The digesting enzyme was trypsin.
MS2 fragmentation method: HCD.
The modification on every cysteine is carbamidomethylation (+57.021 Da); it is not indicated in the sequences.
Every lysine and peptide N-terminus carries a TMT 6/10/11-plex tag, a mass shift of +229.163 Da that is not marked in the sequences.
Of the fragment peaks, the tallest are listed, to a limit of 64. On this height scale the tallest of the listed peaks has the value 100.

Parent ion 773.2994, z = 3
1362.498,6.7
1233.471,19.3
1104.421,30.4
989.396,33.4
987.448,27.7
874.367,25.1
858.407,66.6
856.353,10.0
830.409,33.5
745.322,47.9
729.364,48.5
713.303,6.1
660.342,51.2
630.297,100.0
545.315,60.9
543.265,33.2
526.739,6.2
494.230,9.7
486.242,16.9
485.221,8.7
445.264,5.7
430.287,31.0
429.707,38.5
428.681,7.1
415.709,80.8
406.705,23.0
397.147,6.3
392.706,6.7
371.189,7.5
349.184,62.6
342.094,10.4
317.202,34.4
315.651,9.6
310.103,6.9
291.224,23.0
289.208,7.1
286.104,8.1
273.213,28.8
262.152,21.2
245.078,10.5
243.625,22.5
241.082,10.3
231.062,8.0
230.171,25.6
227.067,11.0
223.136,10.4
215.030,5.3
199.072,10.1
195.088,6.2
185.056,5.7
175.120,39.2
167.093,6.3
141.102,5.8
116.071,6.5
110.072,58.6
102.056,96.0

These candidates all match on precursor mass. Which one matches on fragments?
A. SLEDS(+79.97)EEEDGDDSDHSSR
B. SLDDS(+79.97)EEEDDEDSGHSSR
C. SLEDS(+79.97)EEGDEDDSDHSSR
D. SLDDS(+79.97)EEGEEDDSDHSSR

B, i.e. SLDDS(+79.97)EEEDDEDSGHSSR. b and y ions matched in the spectrum: 7 for A, 18 for B, 7 for C and 11 for D.

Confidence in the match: 99%
Ion assignments: 175.120 y1 | 262.152 y2 | 349.184 y3 | 486.242 y4 | 243.625 y4 2+ | 543.265 y5 | 630.297 y6 | 315.651 y6 2+ | 745.322 y7 | 874.367 y8 | 989.396 y9 | 1104.421 y10 | 1233.471 y11 | 1362.498 y12 | 317.202 b1 | 430.287 b2 | 545.315 b3 | 660.342 b4 | 856.353 y8-H2O | 428.681 y8-H2O 2+ | 729.364 b5-H3PO4 | 858.407 b6-H3PO4 | 987.448 b7-H3PO4 | 289.208 a1 | 167.093 internal-GH-CO | 195.088 internal-GH | 227.067 internal-ED-H2O | 231.062 internal-DD | 245.078 internal-ED | 397.147 internal-DSGH | 102.056 imm(E) | 110.072 imm(H) | 230.171 whole tag